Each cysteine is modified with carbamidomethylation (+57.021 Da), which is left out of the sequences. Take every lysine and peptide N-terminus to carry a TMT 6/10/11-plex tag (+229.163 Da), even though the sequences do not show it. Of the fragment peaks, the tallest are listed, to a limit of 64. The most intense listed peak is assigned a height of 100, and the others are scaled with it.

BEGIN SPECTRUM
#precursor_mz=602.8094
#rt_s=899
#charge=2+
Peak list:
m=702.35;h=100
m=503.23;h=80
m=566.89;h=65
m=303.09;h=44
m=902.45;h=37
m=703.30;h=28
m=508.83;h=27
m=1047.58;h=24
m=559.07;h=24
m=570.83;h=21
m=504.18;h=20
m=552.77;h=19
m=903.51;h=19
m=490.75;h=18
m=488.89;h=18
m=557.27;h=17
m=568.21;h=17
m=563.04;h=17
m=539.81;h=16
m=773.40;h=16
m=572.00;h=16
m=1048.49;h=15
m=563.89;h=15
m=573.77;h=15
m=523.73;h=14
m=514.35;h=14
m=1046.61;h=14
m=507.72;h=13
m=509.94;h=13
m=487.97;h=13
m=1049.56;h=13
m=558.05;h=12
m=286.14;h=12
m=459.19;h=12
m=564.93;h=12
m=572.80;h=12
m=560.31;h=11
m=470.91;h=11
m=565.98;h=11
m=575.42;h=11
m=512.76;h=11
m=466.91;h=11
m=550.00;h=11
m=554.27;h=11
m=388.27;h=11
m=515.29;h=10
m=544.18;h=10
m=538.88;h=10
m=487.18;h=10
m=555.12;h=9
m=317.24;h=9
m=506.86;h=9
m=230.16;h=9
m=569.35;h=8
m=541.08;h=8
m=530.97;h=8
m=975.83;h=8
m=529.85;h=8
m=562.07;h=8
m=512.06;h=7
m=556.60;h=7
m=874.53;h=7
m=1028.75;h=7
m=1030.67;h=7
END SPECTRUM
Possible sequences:
* SAAQDAEQR, very strong, 99%
Protein match: RING-type domain-containing protein (PCAL00307_LOCUS7176, A0A7S4E614) | Position in protein: 309-317
Explained peaks: 286.14 (y2-NH3+), 303.09 (y2+), 317.24 (b1+), 388.27 (b2+), 459.19 (b3+), 503.23 (y4+), 504.18 (y4+ isotope), 702.35 (b5+), 703.30 (b5+ isotope), 773.40 (b6+), 874.53 (a7+), 902.45 (b7+), 903.51 (b7+ isotope), 1030.67 (b8+)

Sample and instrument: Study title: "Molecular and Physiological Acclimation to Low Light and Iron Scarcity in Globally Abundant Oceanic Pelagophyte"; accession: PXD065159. In terms of species, the sample is from Pelagomonas calceolata. Experimental condition: strain: CCMP1756; material: cells; medium: Aquil synthetic seawater; mixed conditions: iron replete, deplete and resupply at high and low light, day and night, plus pooled reference; fraction: 3. Enzyme: trypsin. Instrument: LTQ Orbitrap Velos; fragmentation: CID. Fragment masses are of low resolution, good to about 0.5 m/z.